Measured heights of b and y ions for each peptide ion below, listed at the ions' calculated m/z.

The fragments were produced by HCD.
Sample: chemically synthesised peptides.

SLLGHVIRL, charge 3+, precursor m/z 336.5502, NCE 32
  500.355 / 10000 (y4)
  319.211 / 5557 (y5++)
  347.722 / 4841 (y6++)
  401.287 / 4719 (y3)
  694.436 / 3896 (y6)
  288.203 / 2405 (y2)
  637.414 / 1351 (y5)
  404.264 / 1232 (y7++)
  201.123 / 696 (b2)
  807.520 / 343 (y7)
  132.102 / 94 (y1)

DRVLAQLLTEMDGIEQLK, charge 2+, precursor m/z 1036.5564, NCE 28
  687.404 / 10000 (y6)
  979.043 / 9170 (y17++)
  1385.709 / 4160 (b12)
  260.197 / 3354 (y2)
  909.552 / 3162 (b8)
  1139.642 / 2983 (b10)
  517.298 / 2725 (y4)
  147.113 / 2571 (y1)
  388.255 / 2512 (y3)
  963.504 / 2494 (b17++)
  1010.599 / 1993 (b9)
  721.869 / 1871 (b13++)
  933.471 / 1404 (y8)
  906.962 / 1290 (b16++)
  1163.561 / 1289 (y10)
  796.468 / 1278 (b7)
  683.383 / 1260 (b6)
  842.932 / 1155 (b15++)
  1270.682 / 1151 (b11)
  778.411 / 965 (b14++)
  484.288 / 703 (b4)
  272.135 / 674 (b2)

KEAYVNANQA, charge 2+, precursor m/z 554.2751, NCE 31
  591.314 / 10000 (b5)
  705.357 / 8193 (b6)
  492.245 / 7407 (b4)
  776.394 / 7188 (b7)
  890.437 / 5200 (b8)
  509.751 / 3059 (b9++)
  218.114 / 2793 (y2)
  329.182 / 2537 (b3)
  258.145 / 2075 (b2)
  445.722 / 1937 (b8++)
  353.182 / 1805 (b6++)
  388.701 / 1650 (b7++)
  332.156 / 1522 (y3)
  517.237 / 650 (y5)
  296.160 / 562 (b5++)
  403.194 / 431 (y4)

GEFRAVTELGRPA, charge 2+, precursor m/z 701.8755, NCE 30
  608.825 / 10000 (b11++)
  608.844 / 10000 (y11++)
  187.108 / 1296 (y2)
  513.314 / 823 (y5)
  890.437 / 732 (b8)
  913.510 / 550 (y9)
  743.405 / 523 (y7)
  842.473 / 293 (y8)
  490.241 / 267 (b4)
  657.352 / 233 (b12++)
  1003.521 / 213 (b9)
  642.357 / 183 (y6)
  1060.542 / 175 (b10)
  187.071 / 156 (b2)
  400.230 / 129 (y4)
  660.346 / 129 (b6)
  535.309 / 117 (y10++)
  761.394 / 98 (b7)

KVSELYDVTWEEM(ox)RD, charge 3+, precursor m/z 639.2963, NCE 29
  695.266 / 10000 (y5)
  835.420 / 8516 (b7)
  881.346 / 6816 (y6)
  566.224 / 5332 (y4)
  934.488 / 4160 (b8)
  1035.536 / 3589 (b9)
  982.393 / 3306 (y7)
  557.329 / 2729 (b5)
  441.177 / 2186 (y6++)
  518.271 / 1965 (b9++)
  437.181 / 1823 (y3)
  720.393 / 1455 (b6)
  491.700 / 1048 (y7++)
  290.146 / 958 (y2)
  418.213 / 638 (b7++)
  228.171 / 554 (b2)
  444.245 / 551 (b4)
  134.045 / 403 (y1)
  1221.615 / 362 (b10)
  801.343 / 298 (y12++)
  1196.489 / 295 (y9)
  315.203 / 249 (b3)
  1081.462 / 238 (y8)
  348.137 / 219 (y5++)
  360.700 / 134 (b6++)

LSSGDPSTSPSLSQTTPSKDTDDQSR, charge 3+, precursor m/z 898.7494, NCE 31
  1118.022 / 10000 (y21++)
  931.940 / 6284 (y17++)
  975.456 / 3845 (y18++)
  1148.518 / 3633 (y10)
  460.204 / 3491 (b5)
  390.210 / 3027 (y3)
  201.123 / 3000 (b2)
  1069.496 / 2496 (y20++)
  1025.980 / 2301 (y19++)
  505.237 / 2108 (y4)
  721.311 / 1439 (y6)
  1249.566 / 1364 (y11)
  1350.613 / 1135 (y12)
  836.338 / 1105 (y7)
  574.763 / 1089 (y10++)
  783.356 / 1068 (y14++)
  832.368 / 1040 (b9)
  1247.562 / 1003 (y24++)

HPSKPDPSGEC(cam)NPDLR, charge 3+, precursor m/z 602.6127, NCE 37
  288.203 / 10000 (y2)
  1144.505 / 3538 (y10)
  235.119 / 3506 (b2)
  1047.452 / 2756 (y9)
  500.283 / 2430 (y4)
  960.420 / 2161 (y8)
  774.356 / 2136 (y6)
  175.119 / 1422 (y1)
  614.326 / 1265 (y5)
  1356.585 / 1124 (y12)
  572.756 / 1017 (y10++)
  662.326 / 836 (b6)
  331.666 / 775 (b6++)
  403.230 / 654 (y3)
  903.399 / 417 (y7)
  834.886 / 408 (y15++)

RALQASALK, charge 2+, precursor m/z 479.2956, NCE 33
  698.394 / 10000 (b7)
  147.113 / 7217 (y1)
  811.478 / 4712 (b8)
  627.357 / 2812 (b6)
  260.197 / 2258 (y2)
  540.325 / 1438 (b5)
  469.288 / 971 (b4)
  331.234 / 725 (y3)
  314.182 / 639 (b6++)
  235.148 / 613 (b4++)
  270.666 / 568 (b5++)
  801.483 / 285 (y8)
  489.303 / 284 (y5)
  341.230 / 283 (b3)

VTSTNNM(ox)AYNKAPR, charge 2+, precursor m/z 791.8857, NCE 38
  272.172 / 10000 (y2)
  819.447 / 7900 (y7)
  343.209 / 7334 (y3)
  748.410 / 6299 (y6)
  585.347 / 4348 (y5)
  201.123 / 3232 (b2)
  471.304 / 3184 (y4)
  175.119 / 3040 (y1)
  1080.526 / 1192 (y9)
  966.483 / 1088 (y8)
  648.312 / 555 (y11++)
  540.766 / 542 (y9++)
  691.828 / 509 (y12++)
  1194.568 / 478 (y10)
  503.246 / 409 (b5)
  597.788 / 338 (y10++)